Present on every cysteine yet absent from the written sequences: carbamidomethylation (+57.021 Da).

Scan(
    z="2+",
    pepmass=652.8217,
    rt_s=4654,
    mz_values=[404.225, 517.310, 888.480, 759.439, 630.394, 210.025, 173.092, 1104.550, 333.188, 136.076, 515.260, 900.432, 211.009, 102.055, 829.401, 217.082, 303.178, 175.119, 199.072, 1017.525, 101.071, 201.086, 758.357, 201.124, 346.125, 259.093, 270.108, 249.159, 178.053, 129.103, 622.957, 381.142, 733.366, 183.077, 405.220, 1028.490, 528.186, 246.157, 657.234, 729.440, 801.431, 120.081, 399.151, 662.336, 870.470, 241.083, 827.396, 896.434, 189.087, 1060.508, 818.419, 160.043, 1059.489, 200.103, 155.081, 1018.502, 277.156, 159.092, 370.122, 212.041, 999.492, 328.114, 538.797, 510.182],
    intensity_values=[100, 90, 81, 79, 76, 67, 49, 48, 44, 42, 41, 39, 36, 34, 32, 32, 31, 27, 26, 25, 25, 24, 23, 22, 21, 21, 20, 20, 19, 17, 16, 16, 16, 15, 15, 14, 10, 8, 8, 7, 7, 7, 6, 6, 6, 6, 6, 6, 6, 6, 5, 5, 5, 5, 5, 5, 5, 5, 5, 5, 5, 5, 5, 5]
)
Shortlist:
1. EASEEELLASAR 99%
Modified residues: none
Chemical formula: C53H89N15O23
Monoisotopic mass: 1303.6256 Da
Error: +2.5 ppm
Intensity explained: 59%
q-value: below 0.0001
Source protein: Imidazolonepropionase (hutI, Q9HU91)
Residues: 107-118
Stretches of unproven order: E1-A2
Annotated peaks:
m/z 102.055: a1
m/z 173.092: a2
m/z 175.119: y1
m/z 183.077: b2-18
m/z 189.087: int(SE-28)
m/z 199.072: int(SE-18)
m/z 201.086: b2
m/z 217.082: int(SE)
m/z 241.083: int(EE-18)
m/z 246.157: y2
m/z 259.093: int(EE)
m/z 270.108: b3-18
m/z 328.114: int(SEE-18)
m/z 333.188: y3
m/z 346.125: int(SEE)
m/z 399.151: b4-18
m/z 404.225: y4
m/z 517.310: y5
m/z 630.394: y6
m/z 657.234: b6-18
m/z 759.439: y7
m/z 870.470: y8-18
m/z 888.480: y8
m/z 1017.525: y9
m/z 1059.489: b10
m/z 1104.550: y10
Looks chimeric with: LYQAAGWPDQR (2+), giving b2 277.156, y2 303.178, y4 515.260, y6 758.357, y7 829.401, y8 900.432, y9 1028.490

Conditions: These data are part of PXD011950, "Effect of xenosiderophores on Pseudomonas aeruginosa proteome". Sampled organism(s): Pseudomonas aeruginosa PAO1. Cells lysed by sonication; protein precipitated with ammonium acetate in methanol, reduced, alkylated and digested with trypsin; nanoLC-MS/MS on an EASY-nLC 1000 with a Q Exactive Plus, label-free shotgun proteomics. Recorded for this sample: strain: PAO1; material: cell lysate; medium: iron-starvation medium. Digestion enzyme: trypsin.